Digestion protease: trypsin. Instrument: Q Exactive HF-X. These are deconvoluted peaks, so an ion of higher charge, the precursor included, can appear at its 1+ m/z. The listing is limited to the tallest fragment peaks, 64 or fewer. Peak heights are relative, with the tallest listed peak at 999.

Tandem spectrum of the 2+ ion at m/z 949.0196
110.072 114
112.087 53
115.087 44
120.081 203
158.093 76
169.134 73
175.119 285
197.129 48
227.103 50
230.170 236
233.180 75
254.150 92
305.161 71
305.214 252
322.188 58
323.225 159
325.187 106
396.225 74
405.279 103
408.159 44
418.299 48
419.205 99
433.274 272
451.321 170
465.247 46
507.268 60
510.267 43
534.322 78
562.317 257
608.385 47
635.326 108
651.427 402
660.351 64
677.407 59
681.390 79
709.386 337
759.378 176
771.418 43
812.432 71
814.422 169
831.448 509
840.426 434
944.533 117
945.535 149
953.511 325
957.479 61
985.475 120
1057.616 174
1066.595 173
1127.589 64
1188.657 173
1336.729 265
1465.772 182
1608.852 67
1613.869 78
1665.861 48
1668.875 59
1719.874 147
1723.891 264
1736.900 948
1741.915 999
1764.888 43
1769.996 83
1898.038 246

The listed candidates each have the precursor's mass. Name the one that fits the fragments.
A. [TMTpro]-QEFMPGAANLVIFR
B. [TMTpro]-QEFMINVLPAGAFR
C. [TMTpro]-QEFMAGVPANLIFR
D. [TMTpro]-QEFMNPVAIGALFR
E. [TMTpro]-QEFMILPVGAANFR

Select E ([TMTpro]-QEFMILPVGAANFR). Matched b and y ion counts: 8 for A, 10 for B, 8 for C, 8 for D and 14 for E.

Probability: 99%
Identified fragments: 175.119 is y1+, 322.188 is y2+, 507.268 is y4+, 635.326 is y6+, 831.448 is y8+, 944.533 is y9+, 1057.616 is y10+, 1188.657 is y11+, 433.274 is b1+, 562.317 is b2+, 709.386 is b3+, 840.426 is b4+, 953.511 is b5+, 1066.595 is b6+, 158.093 is y1-NH3+, 305.161 is y2-NH3+, 419.205 is y3-NH3+, 814.422 is y8-NH3+, 405.279 is a1+, 534.322 is a2+, 681.390 is a3+, 812.432 is a4+, 254.150 is internal PVG, 325.187 is internal PVGA, 396.225 is internal PVGAA, 408.159 is internal EFM, 510.267 is internal PVGAAN, 112.087 is imm R-NH3, 120.081 is imm F, 305.214 is cleaved tag